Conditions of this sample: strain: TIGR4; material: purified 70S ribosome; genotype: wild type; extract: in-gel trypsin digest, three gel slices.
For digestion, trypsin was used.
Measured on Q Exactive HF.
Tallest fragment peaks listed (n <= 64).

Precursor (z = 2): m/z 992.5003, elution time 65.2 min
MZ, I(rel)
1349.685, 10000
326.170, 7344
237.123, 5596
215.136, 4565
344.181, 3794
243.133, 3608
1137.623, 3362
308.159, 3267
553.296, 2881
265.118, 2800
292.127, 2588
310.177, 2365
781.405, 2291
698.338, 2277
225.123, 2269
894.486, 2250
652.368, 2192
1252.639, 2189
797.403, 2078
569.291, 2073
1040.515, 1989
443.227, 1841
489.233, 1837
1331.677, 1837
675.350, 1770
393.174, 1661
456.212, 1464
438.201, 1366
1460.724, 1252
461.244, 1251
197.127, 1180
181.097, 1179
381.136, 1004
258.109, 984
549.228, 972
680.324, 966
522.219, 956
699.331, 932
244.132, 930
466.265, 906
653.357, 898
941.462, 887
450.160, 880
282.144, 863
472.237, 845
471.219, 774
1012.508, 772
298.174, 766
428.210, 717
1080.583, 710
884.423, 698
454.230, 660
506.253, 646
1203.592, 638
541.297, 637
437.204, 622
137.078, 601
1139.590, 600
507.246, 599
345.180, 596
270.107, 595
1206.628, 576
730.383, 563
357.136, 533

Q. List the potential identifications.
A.
  ELTYQPN(+0.98)GSVIEVSGVYK, firm

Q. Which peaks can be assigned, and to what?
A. 215.136 is a2, 225.123 is b2-H2O, 237.123 is internal TY-CO, 243.133 is b2, 265.118 is internal TY, 270.107 is internal PN(+0.98)G, 292.127 is internal YQ, 310.177 is y2, 326.170 is b3-H2O, 344.181 is b3, 393.174 is internal TYQ, 466.265 is y4, 489.233 is b4-H2O, 507.246 is b4, 553.296 is y5, 569.291 is internal PN(+0.98)GSVI, 652.368 is y6, 675.350 is y13^2+, 730.383 is y14-H2O^2+, 781.405 is y7, 894.486 is y8, 1080.583 is y10, 1137.623 is y11, 1203.592 is b11, 1252.639 is y12, 1331.677 is y13-H2O, 1349.685 is y13, 1460.724 is y14-NH3

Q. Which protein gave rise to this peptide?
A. ATP-dependent zinc metalloprotease FtsH (ftsH, O69076), residues 57 to 74.

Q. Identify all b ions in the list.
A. b2, b3, b4 and b11.